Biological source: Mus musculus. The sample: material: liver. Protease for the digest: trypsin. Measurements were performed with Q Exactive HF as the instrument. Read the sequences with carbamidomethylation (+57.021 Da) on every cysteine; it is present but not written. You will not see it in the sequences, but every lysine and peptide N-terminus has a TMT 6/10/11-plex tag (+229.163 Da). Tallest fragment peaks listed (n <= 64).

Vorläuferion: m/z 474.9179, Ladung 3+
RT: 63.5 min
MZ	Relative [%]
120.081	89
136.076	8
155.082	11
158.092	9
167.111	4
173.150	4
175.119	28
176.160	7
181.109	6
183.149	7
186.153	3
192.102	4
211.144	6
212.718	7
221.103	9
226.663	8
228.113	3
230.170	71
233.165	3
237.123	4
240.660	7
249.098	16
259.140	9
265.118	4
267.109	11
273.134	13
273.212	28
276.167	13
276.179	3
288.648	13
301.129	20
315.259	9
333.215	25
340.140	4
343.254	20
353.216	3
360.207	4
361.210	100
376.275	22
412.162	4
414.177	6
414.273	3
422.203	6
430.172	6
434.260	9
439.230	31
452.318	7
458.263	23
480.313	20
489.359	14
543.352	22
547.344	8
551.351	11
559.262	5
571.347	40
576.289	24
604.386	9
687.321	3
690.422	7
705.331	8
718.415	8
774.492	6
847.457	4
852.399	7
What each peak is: 175.119 y1 | 276.167 y2 | 439.230 y3 | 576.289 y4 | 288.648 y4++ | 705.331 y5 | 852.399 y6 | 361.210 b1 | 458.263 b2 | 571.347 b3 | 718.415 b4 | 847.457 b5 | 158.092 y1-NH3 | 259.140 y2-NH3 | 422.203 y3-NH3 | 559.262 y4-NH3 | 687.321 y5-H2O | 333.215 a1 | 543.352 a3 | 690.422 a4 | 183.149 internal PL-CO | 211.144 internal PL | 237.123 internal YT-CO | 249.098 internal EH-H2O | 265.118 internal YT | 267.109 internal EH | 273.134 internal HY-CO | 301.129 internal HY | 412.162 internal EHY-H2O | 414.177 internal FEH | 430.172 internal EHY | 120.081 immonium F | 136.076 immonium Y | 230.170 tag ion
Proposed peptide: MPLFEHYTR
Confidence in the match: firm, 99%
PTMs: only the fixed ones; Molecular formula: C63[13C]4H100N15[15N]O16S; Calculated monoisotopic mass: 1421.7328 Da; Organism: Mus musculus; Measured neutral mass: 1421.732 Da; Residues whose order the peaks leave open: none